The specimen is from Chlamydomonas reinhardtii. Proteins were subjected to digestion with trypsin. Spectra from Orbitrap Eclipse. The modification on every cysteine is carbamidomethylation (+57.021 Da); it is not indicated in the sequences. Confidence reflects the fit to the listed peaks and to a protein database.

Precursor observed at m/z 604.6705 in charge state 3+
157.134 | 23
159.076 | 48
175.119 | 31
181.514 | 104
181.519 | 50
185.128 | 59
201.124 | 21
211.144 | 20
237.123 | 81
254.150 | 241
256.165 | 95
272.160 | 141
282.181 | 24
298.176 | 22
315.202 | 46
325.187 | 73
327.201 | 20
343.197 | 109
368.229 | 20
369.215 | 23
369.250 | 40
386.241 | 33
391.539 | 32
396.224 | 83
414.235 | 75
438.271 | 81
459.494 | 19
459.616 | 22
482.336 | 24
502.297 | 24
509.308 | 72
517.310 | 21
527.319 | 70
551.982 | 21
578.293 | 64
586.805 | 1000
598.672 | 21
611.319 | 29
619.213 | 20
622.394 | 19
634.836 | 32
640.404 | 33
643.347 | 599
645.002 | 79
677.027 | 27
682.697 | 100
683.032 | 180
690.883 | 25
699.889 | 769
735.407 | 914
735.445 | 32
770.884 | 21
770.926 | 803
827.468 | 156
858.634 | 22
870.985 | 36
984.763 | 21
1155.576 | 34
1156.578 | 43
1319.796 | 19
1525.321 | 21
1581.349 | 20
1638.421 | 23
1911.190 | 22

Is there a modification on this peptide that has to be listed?
No, none.

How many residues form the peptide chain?
It has 18 residues.

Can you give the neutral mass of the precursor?
It comes to 1810.990 Da, via (m/z − 1.00728) × 3.

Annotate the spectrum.
175.119 is y1, 517.310 is y5, 586.805 is y11^2, 643.347 is y12^2, 699.889 is y13^2, 735.407 is y14^2, 770.926 is y15^2, 827.468 is y16^2, 551.982 is y16^3, 870.985 is y17^2, 159.076 is b2, 272.160 is b3, 343.197 is b4, 414.235 is b5, 527.319 is b6, 640.404 is b7, 1155.576 is y11-17, 578.293 is y11-17^2, 634.836 is y12-17^2, 690.883 is y13-18^2, 254.150 is b3-18, 325.187 is b4-18, 396.224 is b5-18, 509.308 is b6-18, 622.394 is b7-18, 315.202 is a4, 386.241 is a5, 598.672 is parent-18^3, 157.134 is internal LA-28, 185.128 is internal LA, 201.124 is internal SL, 211.144 is internal LP, 256.165 is internal LAA, 369.250 is internal LAAL, 1156.578 is y11-17+i

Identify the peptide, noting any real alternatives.
ASLAALLPGSREELAASR - 0.99